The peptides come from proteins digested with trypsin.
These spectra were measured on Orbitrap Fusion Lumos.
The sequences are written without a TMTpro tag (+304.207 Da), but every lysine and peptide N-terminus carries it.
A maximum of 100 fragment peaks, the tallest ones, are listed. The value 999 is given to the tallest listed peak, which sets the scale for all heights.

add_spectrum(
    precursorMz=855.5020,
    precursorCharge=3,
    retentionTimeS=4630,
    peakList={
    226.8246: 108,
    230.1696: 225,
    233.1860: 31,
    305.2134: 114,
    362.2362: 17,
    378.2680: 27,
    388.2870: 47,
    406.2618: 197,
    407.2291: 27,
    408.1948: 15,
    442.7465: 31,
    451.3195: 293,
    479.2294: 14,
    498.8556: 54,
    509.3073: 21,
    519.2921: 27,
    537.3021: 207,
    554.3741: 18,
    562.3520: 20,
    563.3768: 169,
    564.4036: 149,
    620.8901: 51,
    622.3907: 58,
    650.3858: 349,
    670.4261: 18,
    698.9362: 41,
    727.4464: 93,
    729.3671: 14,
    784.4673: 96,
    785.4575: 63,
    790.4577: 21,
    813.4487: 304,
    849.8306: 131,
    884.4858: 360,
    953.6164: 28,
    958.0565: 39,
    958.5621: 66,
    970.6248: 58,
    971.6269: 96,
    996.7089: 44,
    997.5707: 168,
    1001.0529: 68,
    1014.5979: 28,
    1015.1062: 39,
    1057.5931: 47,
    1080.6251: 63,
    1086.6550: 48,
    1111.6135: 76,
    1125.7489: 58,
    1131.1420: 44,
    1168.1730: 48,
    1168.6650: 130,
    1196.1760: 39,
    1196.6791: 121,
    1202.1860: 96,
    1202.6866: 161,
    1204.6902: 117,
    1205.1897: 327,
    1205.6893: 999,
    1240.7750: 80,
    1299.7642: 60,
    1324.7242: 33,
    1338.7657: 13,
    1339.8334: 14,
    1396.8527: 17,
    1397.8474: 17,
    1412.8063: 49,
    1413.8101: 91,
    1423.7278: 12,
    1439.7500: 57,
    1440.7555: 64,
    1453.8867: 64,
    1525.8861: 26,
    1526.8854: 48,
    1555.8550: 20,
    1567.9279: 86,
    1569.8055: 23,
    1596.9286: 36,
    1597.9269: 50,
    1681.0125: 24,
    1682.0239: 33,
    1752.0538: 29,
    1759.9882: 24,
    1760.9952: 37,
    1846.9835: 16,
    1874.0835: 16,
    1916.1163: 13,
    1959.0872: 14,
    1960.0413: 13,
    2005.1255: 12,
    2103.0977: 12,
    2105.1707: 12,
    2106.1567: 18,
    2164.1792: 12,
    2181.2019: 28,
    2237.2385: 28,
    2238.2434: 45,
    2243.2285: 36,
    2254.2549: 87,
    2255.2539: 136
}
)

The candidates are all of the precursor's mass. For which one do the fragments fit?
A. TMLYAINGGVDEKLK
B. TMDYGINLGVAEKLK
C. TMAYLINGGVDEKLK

TMLYAINGGVDEKLK, listed as A. Looking at matched b and y ions, we get 31 for A, 12 for B and 27 for C.

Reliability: confident
Marked peaks:
y1 451.3195
y2 564.4036
y3 996.7089
y3++ 498.8556
y4 1125.7489
y4++ 563.3768
y5 1240.7750
y5++ 620.8901
y6 1339.8334
y6++ 670.4261
y7 1396.8527
y7++ 698.9362
y8 1453.8867
y8++ 727.4464
y9 1567.9279
y9++ 784.4673
y10 1681.0125
y11 1752.0538
y12++ 958.0565
y13++ 1014.5979
b1 406.2618
b2 537.3021
b3 650.3858
b4 813.4487
b5 884.4858
b6 997.5707
b7 1111.6135
b10 1324.7242
b11 1439.7500
b13++ 1001.0529
b14++ 1057.5931
y4-H2O++ 554.3741
b2-H2O 519.2921
a1 378.2680
a2 509.3073
a3 622.3907
a4 785.4575
precursor-NH3+++ 849.8306
internal-MLY 408.1948
internal-MLYA 479.2294
internal-EK 562.3520
internal-DEKL 790.4577
intact tag 305.2134
y12++ iso1 958.5621
y13++ iso1 1015.1062
y7 iso1 1397.8474
b11 iso1 1440.7555
y10 iso1 1682.0239